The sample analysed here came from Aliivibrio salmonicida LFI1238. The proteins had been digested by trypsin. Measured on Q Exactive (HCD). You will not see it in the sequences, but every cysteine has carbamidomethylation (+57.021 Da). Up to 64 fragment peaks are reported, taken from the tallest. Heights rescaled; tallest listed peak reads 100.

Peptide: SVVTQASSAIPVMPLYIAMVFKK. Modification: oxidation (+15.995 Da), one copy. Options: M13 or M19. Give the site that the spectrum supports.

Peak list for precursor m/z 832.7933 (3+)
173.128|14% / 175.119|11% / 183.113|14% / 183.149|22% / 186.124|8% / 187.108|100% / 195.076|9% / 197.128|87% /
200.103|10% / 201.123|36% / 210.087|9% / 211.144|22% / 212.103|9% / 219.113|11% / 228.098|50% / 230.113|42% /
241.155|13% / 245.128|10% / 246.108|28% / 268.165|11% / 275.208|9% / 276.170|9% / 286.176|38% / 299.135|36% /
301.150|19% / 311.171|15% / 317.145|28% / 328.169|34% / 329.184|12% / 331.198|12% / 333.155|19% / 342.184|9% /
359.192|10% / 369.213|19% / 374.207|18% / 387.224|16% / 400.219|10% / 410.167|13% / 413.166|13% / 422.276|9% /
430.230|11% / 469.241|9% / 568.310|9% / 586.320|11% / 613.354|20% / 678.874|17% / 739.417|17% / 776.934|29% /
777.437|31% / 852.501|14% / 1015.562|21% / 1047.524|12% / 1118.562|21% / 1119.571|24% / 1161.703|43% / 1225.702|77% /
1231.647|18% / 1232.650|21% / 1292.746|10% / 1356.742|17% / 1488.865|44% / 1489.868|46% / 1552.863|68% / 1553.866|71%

The assignment to M19 agrees with y(10)²⁺ at 613.354, y(8) at 1015.562 and y(10) at 1225.702, while the assignment to M13 does not. Assigned site M19: SVVTQASSAIPVMPLYIAM[Oxidation]VFKK.

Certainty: 0.99
Annotation: {"b(2)": 187.108, "int(ASS-H2O)": 228.098, "int(ASS)": 246.108, "b(3)-H2O": 268.165, "y(2)": 275.208, "b(3)": 286.176, "int(TQA)": 301.150, "int(VTQ-H2O)": 311.171, "int(ASSA)": 317.145, "int(PVM)": 328.169, "int(VTQ)": 329.184, "int(MPL)": 342.184, "int(SSAI)": 359.192, "b(4)-H2O": 369.213, "int(PLY)": 374.207, "b(4)": 387.224, "int(VTQA)": 400.219, "y(3)": 422.276, "b(6)-H2O": 568.310, "b(6)": 586.320, "y(10)²⁺": 613.354, "y(11)²⁺": 678.874, "y(6)": 739.417, "y(13)²⁺": 776.934, "y(13)²⁺ 13C": 777.437, "y(7)": 852.501, "y(8)": 1015.562, "y(10)-CH4SO": 1161.703, "y(10)": 1225.702, "y(11)-CH4SO": 1292.746, "y(11)": 1356.742, "y(13)-CH4SO": 1488.865, "y(13)-CH4SO 13C": 1489.868, "y(13)": 1552.863, "y(13) 13C": 1553.866}